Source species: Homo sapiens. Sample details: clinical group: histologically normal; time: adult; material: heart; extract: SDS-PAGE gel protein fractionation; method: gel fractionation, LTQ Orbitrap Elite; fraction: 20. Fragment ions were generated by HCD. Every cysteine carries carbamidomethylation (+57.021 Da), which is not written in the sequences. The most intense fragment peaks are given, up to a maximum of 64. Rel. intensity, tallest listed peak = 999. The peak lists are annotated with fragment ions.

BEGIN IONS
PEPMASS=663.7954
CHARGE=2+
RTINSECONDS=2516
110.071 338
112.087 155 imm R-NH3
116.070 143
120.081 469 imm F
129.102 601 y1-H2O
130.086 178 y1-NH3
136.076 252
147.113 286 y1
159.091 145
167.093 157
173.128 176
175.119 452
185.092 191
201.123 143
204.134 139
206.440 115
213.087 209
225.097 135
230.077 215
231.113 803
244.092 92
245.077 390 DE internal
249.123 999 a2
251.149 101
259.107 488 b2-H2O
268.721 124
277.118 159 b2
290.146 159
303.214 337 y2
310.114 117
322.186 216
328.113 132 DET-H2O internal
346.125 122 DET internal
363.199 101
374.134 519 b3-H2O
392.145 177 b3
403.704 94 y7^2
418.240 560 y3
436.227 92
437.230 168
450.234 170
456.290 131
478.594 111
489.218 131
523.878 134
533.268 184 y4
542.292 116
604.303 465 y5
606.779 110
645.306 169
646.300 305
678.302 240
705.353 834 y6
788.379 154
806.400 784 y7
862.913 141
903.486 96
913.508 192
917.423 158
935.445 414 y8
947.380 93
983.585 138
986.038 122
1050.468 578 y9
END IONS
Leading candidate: EFDETTADN(deam)RK (confident, 99%)
Modifications: deamidation on N9
Calculated monoisotopic mass: 1325.5735 Da
Mass error: +2.0 ppm
Protein: Fatty acid-binding protein 9 (FABP9, Q0Z7S8)
Position in protein: 70-80
Stretches of unproven order: E1-F2